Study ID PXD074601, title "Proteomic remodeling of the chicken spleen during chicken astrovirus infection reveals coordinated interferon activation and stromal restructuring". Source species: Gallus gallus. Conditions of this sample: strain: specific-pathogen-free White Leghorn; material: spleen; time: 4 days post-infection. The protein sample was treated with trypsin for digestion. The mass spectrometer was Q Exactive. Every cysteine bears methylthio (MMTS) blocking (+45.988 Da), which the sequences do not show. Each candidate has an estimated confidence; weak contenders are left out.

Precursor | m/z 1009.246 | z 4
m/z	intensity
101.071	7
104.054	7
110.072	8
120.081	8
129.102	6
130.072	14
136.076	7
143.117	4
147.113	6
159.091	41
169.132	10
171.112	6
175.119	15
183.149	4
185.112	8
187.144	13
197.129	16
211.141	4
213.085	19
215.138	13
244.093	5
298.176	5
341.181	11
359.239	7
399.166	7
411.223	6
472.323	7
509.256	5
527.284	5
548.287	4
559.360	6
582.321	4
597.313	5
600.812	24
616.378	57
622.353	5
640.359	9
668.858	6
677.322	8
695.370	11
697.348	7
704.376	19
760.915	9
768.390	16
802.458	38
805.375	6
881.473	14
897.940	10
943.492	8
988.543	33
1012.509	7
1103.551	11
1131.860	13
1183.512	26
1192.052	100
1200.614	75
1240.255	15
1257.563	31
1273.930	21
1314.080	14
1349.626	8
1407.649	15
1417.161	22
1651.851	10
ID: LTTGGPLPDKLQDALMPVVDHEQCTQPDWWGSLAIR (confidence 0.90)
PTMs: only the fixed ones | Molecular formula: C178H277N47O54S3 | Bond coverage: 17 of 35 | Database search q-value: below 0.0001 | Neutral mass: 4032.955 Da
Peak labels: 175.119 is y(1) +R, 359.239 is y(3) +AI, 472.323 is y(4) +L, 559.360 is y(5) +S, 616.378 is y(6) +G, 802.458 is y(7) +W, 988.543 is y(8) +W, 1103.551 is y(9) +D, 1200.614 is y(10) +P, 600.812 is y(10) 2+, 1192.052 is y(20) 2+, 1257.563 is y(21) 2+ +M, 1349.626 is y(23) 2+ +AL, 1240.255 is y(33) 3+, 1273.930 is y(34) 3+ +T, 215.138 is b(2) +LT, 527.284 is b(6), 640.359 is b(7) +L, 668.858 is b(13) 2+, 704.376 is b(14) 2+ +A, 760.915 is b(15) 2+ +L, 1651.851 is b(16) +M, 197.129 is b(2)-H2O, 298.176 is b(3)-H2O, 622.353 is b(7)-H2O, 695.370 is b(14)-H2O 2+, 187.144 is a(2), 213.085 is int(PD), 244.093 is int(QD), 341.181 is int(PDK), 399.166 is int(PDW), 411.223 is int(PVVD), 582.321 is int(PDKLQ), 677.322 is int(PVVDHE), 697.348 is int(PDKLQD), 101.071 is imm. Q, 104.054 is imm. M, 110.072 is imm. H, 159.091 is imm. W